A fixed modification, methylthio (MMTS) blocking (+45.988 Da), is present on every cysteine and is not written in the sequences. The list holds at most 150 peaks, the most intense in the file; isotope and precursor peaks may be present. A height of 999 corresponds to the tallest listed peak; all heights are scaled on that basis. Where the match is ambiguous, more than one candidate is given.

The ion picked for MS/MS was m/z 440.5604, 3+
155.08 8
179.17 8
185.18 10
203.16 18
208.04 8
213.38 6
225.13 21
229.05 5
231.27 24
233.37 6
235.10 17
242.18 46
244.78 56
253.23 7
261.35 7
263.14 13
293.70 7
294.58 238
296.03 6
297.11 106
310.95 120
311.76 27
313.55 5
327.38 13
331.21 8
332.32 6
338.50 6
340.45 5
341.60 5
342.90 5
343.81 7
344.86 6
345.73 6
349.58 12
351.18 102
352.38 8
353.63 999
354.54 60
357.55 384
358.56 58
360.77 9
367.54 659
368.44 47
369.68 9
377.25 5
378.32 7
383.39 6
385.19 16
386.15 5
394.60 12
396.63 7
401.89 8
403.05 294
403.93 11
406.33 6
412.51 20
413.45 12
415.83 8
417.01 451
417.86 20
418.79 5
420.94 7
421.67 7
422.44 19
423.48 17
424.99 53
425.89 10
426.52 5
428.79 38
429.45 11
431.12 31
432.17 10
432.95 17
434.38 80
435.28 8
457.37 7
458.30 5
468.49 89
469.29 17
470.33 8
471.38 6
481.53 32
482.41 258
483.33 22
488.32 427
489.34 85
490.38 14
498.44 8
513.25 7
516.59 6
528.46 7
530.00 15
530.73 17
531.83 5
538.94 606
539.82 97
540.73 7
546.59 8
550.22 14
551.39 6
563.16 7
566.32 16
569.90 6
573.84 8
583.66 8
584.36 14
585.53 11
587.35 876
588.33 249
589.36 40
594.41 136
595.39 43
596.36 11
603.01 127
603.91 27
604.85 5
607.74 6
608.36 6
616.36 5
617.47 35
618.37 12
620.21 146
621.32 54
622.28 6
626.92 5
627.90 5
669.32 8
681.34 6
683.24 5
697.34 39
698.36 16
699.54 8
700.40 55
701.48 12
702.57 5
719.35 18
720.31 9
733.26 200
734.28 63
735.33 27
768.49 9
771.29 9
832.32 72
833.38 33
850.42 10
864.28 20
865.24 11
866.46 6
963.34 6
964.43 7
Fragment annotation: y2-H2O+ = 242.18 | y4++ = 244.78 | y5++ = 294.58 | b5++ = 310.95 | y6++ = 351.18 | b6++ or y9+++ = 367.54 | b7++ = 417.01 | b8++ = 482.41 | y4+ = 488.32 | y4+ M+1 = 489.34 | y5+ or b10++ = 587.35 | b5+ = 620.21 | b5+ M+1 = 621.32 | y6+ = 700.40 | y6+ M+1 = 701.48 | b6+ = 733.26 | b6+ M+1 = 734.28 | b7+ = 832.32 | b7+ M+1 = 833.38
Call: GYHCIIVMPLK
Estimated confidence: almost certain
Mods: only the fixed ones; Formula: C60H98N14O13S3; Theoretical neutral mass: 1318.6600 Da; Explained intensity: 46%; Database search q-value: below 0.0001; Protein: Cystathionine beta-synthase (BEMITA_LOCUS7051, A0A9P0ABY7)

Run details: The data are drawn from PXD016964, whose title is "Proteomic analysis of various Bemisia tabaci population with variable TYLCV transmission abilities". Species sampled: Bemisia tabaci. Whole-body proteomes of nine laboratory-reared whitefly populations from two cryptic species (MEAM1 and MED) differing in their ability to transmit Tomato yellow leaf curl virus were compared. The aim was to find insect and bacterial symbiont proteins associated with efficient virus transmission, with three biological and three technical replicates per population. Sample details: material: whole adult insects; medium: cotton seedlings. Proteolysis: trypsin. Data acquired on LTQ Orbitrap Velos. MS2 resolution: low (0.5 m/z tolerance).